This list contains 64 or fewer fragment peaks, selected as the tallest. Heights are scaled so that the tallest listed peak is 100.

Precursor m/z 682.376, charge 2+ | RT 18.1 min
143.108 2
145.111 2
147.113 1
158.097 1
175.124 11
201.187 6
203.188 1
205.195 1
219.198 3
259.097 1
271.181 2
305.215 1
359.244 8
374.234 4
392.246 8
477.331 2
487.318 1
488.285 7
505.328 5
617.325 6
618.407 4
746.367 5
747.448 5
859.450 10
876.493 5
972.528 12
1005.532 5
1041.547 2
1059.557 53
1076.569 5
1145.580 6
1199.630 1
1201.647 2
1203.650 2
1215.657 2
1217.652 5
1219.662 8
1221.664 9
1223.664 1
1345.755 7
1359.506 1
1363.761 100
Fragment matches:
359.244 → y3
488.285 → y4
617.325 → y5
746.367 → y6
859.450 → y7
972.528 → y8
392.246 → b1
505.328 → b2
618.407 → b3
747.448 → b4
876.493 → b5
1005.532 → b6
1076.569 → b7
271.181 → y2-NH3
487.318 → b2-H2O
477.331 → a2
1363.761 → p
Hits: {"(+304.21)-SLLEEEAIR": "99%"}
PTMs: an iTRAQ 8-plex tag on the N-terminus
Chemical formula: C52[13C]7H102N15[15N]O20
Theoretical neutral mass: 1362.7661 Da
Share of listed intensity explained: 59%
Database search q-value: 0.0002
Protein match: Catalase (Ahy_A08g037744, A0A445BRP0)
Protein positions: 234-242
Organism: Arachis hypogaea
Order not fixed by the main ion series: I8-R9

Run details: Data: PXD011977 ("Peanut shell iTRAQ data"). This one is from Arachis hypogaea. Conditions of this sample: run type: fraction series; material: shell; extract: high-pH reversed-phase peptide fraction; itraq channels: mixed treatment conditions. Proteins were proteolysed with trypsin. Tandem mass spectra were obtained on TripleTOF 5600.